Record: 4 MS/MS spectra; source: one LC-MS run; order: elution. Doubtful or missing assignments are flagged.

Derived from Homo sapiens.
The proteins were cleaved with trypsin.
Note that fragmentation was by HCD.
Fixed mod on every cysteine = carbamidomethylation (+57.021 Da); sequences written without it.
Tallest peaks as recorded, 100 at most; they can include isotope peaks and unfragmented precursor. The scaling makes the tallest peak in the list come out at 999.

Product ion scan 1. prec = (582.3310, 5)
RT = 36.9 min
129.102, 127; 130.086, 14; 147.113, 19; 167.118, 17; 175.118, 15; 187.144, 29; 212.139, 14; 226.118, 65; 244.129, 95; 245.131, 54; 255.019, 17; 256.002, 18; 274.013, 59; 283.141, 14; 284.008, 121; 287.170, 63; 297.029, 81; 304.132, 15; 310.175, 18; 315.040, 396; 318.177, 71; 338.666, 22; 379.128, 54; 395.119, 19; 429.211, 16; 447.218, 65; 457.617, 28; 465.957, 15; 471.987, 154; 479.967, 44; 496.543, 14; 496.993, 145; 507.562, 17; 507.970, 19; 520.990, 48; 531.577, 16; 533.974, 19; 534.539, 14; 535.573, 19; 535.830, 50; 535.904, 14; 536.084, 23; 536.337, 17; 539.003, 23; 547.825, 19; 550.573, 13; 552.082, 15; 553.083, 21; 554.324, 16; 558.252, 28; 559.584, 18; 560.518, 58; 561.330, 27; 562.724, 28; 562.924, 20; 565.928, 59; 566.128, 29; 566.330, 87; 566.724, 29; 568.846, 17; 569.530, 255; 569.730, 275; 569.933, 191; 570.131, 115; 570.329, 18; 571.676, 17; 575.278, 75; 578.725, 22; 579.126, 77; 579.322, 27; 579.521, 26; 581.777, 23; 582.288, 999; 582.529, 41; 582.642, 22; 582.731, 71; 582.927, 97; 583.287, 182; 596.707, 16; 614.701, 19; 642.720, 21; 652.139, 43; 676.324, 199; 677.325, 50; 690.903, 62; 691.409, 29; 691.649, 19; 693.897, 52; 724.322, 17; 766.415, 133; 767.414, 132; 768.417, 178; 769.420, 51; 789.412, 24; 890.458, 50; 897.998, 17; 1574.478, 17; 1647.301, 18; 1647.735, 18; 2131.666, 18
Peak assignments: 147.11 (y1 +K) | 318.18 (y3 +GN) | 447.22 (y4 +E) | 575.28 (y5 +Q) | 676.32 (y6 +T) | 338.67 (y6 2+) | 789.41 (y7 +I) | 890.46 (y8 +T) | 304.13 (b3 +M(+15.99)GV) | 129.10 (y1-H2O) | 130.09 (y1-NH3) | 244.13 (y2-NH3) | 429.21 (y4-H2O) | 558.25 (y5-NH3) | 566.33 (b6-CH4SO) | 569.53 (prec-CH4SO 5+) | 578.73 (prec-H2O 5+) | 569.73 (prec-CH4SO 5+ isotope) | 569.93 (prec-CH4SO 5+ 2nd isotope) | 570.13 (prec-CH4SO 5+ 3rd isotope) | 677.33 (y6 isotope)
Best hit: M(+15.99)GVNIVKRKLAAHDNLKLTITQEGNK
Confidence in the match: 90%

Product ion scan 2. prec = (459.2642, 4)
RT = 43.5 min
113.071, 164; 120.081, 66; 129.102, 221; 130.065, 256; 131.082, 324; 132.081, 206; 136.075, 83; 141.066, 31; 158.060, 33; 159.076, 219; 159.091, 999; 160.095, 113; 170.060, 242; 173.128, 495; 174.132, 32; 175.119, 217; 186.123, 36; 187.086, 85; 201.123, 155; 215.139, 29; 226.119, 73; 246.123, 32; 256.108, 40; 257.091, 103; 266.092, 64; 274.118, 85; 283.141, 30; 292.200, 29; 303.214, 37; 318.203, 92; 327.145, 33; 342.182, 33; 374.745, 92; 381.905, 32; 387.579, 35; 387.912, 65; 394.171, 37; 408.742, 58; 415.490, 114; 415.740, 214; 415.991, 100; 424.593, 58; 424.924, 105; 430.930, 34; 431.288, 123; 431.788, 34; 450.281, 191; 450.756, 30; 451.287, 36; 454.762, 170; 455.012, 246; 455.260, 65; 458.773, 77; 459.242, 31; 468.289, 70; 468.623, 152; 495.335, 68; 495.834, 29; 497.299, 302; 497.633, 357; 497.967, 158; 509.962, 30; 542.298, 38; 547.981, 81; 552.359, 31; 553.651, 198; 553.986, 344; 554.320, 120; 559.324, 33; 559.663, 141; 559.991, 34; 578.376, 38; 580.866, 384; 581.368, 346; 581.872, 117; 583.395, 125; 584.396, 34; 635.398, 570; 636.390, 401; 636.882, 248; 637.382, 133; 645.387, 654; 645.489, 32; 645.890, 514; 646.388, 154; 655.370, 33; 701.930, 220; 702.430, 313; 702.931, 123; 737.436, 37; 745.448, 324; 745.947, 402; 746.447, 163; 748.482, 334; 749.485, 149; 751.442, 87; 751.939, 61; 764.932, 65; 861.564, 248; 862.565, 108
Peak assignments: 175.12 (y1 +R) | 303.21 (y2 +K) | 450.28 (y3 +F) | 578.38 (y4 +K) | 635.40 (y5 +G) | 318.20 (y5 2+) | 748.48 (y6 +I) | 374.75 (y6 2+) | 861.56 (y7 +L) | 431.29 (y7 2+) | 495.34 (y8 2+ +K) | 552.36 (y9 2+ +N) | 580.87 (y10 2+ +G) | 387.58 (y10 3+) | 645.39 (y11 2+ +E) | 701.93 (y12 2+ +L) | 468.29 (y12 3+) | 745.45 (y13 2+ +S) | 497.30 (y13 3+) | 559.32 (y14 3+ +W) | 159.08 (b2 +GT) | 141.07 (b2-H2O) | 327.15 (b3-H2O) | 131.08 (a2) | 454.76 (prec-H2O 4+) | 173.13 (int SL-CO) | 186.12 (int GK) | 201.12 (int SL) | 246.12 (int WS-CO) | 256.11 (int WS-H2O) | 274.12 (int WS) | 120.08 (immonium F) | 159.09 (immonium W) | 160.10 (immonium W isotope) | 174.13 (int SL-CO isotope) | 431.79 (y7 2+ isotope) | 451.29 (y3 isotope) | 455.01 (prec-H2O 4+ isotope) | 455.26 (prec-H2O 4+ 2nd isotope) | 495.83 (y8 2+ isotope) | 497.63 (y13 3+ isotope) | 497.97 (y13 3+ 2nd isotope) | 581.37 (y10 2+ isotope) | 581.87 (y10 2+ 2nd isotope) | 645.89 (y11 2+ isotope) | 646.39 (y11 2+ 2nd isotope) | 702.43 (y12 2+ isotope) | 702.93 (y12 2+ 2nd isotope) | 745.95 (y13 2+ isotope) | 746.45 (y13 2+ 2nd isotope) | 749.49 (y6 isotope) | 862.57 (y7 isotope)
Best hit: GTWSLEGNKLIGKFKR
Confidence in the match: 99%

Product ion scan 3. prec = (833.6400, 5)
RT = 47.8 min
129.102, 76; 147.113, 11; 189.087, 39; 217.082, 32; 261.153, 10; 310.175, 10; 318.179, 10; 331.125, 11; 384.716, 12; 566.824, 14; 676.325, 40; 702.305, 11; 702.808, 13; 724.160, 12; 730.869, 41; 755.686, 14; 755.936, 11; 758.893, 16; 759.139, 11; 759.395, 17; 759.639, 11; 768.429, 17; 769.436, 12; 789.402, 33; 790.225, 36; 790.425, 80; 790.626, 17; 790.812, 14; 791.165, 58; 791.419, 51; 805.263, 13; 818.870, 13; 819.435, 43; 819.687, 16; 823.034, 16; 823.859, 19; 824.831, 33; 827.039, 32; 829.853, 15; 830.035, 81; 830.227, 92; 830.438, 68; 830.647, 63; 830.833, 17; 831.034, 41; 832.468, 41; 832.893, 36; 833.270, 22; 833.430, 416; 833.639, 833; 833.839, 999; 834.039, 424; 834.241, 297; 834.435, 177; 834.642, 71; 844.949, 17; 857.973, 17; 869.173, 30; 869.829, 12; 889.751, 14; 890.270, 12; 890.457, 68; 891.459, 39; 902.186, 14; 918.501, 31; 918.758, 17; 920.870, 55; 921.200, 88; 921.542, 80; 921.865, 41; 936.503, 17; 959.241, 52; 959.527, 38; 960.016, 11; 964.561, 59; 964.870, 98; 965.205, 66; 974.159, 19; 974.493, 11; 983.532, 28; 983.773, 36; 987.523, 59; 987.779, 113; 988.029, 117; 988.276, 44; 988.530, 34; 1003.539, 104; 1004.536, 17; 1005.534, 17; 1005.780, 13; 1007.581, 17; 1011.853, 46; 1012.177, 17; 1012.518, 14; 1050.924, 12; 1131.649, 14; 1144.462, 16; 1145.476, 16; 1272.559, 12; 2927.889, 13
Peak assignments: 147.11 (y1 +K) | 261.15 (y2 +N) | 318.18 (y3 +G) | 676.33 (y6 +TQE) | 789.40 (y7 +I) | 890.46 (y8 +T) | 1003.54 (y9 +L) | 1131.65 (y10 +K) | 830.83 (y22 3+) | 920.87 (y25 3+ +GVN) | 964.56 (y26 3+ +M) | 790.23 (y34 5+) | 217.08 (b2 +SE) | 331.13 (b3 +N) | 1144.46 (b9) | 1272.56 (b10 +K) | 702.31 (b11 2+ +M) | 129.10 (y1-H2O) | 189.09 (a2) | 829.85 (prec-H2O 5+) | 830.04 (prec-NH3 5+) | 702.81 (b11 2+ isotope) | 790.43 (y34 5+ isotope) | 790.63 (y34 5+ 2nd isotope) | 891.46 (y8 isotope) | 921.20 (y25 3+ isotope) | 921.54 (y25 3+ 2nd isotope) | 1004.54 (y9 isotope) | 1005.53 (y9 2nd isotope)
Best hit: SENYDKFMEKMGVNIVKRKLAAHDNLKLTITQEGNK selected as M+1
Confidence in the match: 75%
Next best: SENYDKFMEKMGVN(+0.98)IVKRKLAAHDNLKLTITQEGNK, probability 10%; SENYDKFMEKMGVNIVKRKLAAHDN(+0.98)LKLTITQEGNK, probability 5%

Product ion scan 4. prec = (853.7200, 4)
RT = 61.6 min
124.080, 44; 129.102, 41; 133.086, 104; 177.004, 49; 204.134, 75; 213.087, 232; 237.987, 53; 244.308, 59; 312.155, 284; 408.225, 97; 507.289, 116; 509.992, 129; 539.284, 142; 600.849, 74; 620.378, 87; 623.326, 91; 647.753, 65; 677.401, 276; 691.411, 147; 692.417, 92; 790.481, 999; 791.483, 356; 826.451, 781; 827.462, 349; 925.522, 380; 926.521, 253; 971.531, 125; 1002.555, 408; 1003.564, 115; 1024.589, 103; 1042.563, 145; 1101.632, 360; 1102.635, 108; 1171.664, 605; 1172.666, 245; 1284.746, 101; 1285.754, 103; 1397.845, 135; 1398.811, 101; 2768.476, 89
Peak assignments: 204.13 (y2 +GK) | 826.45 (y7) | 925.52 (y8 +V) | 1024.59 (y9 +V) | 1171.66 (y10 +F) | 1284.75 (y11 +I) | 1397.85 (y12 +L) | 620.38 (b6) | 691.41 (b7 +A) | 790.48 (b8 +V) | 1002.56 (b10 +PD) | 1101.63 (b11 +V) | 129.10 (y1-H2O) | 213.09 (int PD) | 312.16 (int VPD) | 408.23 (int PPNV) | 507.29 (int PPNVV) | 623.33 (int PHQFI) | 692.42 (b7 isotope) | 791.48 (b8 isotope) | 926.52 (y8 isotope) | 1003.56 (b10 isotope) | 1102.64 (b11 isotope) | 1172.67 (y10 isotope) | 1285.75 (y11 isotope)
Best hit: LPPNVVAVPDVVQ(+0.98)AAEDADILIFVVPHQFIGK
Confidence in the match: 75%
Next best: LPPNVVAVPDVVQAAEDADILIFVVPHQFIGK selected as M+1, probability 15%